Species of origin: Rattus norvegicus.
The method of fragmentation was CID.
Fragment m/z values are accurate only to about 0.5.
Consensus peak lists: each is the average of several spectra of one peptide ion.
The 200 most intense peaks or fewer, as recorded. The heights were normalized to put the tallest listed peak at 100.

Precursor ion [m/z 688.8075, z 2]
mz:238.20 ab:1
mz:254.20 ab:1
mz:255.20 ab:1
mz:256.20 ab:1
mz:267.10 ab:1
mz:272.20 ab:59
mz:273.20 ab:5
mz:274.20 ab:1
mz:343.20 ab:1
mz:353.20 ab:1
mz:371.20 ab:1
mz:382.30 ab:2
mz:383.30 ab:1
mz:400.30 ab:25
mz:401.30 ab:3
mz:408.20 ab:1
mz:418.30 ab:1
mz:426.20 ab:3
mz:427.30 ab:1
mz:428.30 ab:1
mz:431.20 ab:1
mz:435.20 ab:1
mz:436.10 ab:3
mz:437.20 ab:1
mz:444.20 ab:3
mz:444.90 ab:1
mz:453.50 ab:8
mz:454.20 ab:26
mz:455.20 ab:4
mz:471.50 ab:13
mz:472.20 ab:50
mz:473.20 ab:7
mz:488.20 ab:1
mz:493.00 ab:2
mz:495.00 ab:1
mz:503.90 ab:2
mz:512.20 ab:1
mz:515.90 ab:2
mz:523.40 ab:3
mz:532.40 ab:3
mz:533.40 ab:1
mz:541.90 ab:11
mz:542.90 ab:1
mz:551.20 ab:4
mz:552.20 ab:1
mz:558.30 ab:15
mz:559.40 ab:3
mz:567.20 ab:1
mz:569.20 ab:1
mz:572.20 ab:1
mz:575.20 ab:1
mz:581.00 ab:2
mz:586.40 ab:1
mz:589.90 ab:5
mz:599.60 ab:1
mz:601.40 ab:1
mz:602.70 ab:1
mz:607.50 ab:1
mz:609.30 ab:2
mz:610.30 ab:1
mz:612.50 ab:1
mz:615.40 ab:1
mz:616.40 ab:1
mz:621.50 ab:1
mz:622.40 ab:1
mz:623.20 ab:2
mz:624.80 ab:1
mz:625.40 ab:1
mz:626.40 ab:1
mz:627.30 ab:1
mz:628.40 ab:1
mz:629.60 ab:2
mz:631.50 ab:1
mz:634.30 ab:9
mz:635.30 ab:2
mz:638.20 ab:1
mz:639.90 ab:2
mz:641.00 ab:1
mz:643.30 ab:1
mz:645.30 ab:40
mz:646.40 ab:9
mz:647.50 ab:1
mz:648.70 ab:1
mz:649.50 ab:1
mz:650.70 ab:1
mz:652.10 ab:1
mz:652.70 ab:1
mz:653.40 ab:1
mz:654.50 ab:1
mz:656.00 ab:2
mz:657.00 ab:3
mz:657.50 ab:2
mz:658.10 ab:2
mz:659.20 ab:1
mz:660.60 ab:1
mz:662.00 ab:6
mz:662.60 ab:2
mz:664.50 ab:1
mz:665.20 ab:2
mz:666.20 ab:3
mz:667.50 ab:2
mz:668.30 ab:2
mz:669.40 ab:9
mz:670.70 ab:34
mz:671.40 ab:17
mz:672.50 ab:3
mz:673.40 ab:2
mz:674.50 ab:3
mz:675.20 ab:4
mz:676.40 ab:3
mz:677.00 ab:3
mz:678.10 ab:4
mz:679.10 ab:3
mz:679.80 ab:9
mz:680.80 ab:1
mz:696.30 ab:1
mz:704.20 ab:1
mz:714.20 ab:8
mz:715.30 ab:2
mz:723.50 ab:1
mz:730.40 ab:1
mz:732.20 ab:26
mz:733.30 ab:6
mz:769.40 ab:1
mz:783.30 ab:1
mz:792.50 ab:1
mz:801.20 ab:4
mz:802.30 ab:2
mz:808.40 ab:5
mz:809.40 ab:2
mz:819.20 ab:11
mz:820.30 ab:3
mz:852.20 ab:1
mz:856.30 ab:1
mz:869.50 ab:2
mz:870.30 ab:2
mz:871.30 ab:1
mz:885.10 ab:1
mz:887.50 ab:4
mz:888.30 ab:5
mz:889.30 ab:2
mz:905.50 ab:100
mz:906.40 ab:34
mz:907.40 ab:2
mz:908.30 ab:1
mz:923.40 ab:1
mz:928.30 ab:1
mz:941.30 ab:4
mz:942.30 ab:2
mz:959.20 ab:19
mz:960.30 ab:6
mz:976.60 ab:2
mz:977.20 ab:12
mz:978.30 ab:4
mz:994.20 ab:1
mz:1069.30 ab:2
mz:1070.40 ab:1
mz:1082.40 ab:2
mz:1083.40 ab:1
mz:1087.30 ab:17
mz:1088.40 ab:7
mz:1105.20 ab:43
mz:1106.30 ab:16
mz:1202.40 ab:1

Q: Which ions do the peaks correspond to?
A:
272.20: y2
400.30: y3
401.30: y3 isotope
454.20: b5-H2O
471.50: y4
472.20: b5
473.20: b5 isotope
503.90: y9++
532.40: y10++
551.20: b6-H2O
552.20: b6-H2O isotope
558.30: y5
559.40: y5 isotope
589.90: y11++
645.30: y6
646.40: y6 isotope
679.80: parent-H2O++
714.20: b7-H2O
732.20: b7
733.30: b7 isotope
801.20: b8-H2O
802.30: b8-H2O isotope
808.40: y7
809.40: y7 isotope
819.20: b8
820.30: b8 isotope
887.50: y8-H2O
905.50: y8
959.20: b10-H2O
977.20: b10
978.30: b10 isotope
1087.30: b11-H2O
1105.20: b11
1106.30: b11 isotope

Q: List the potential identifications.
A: Q(pyro)SDGTPYSSAQPR
Probability correct: 99%
Alternatives: n/a

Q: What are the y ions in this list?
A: y2, y3, y4, y5, y6, y7, y8, y9, y10 and y11.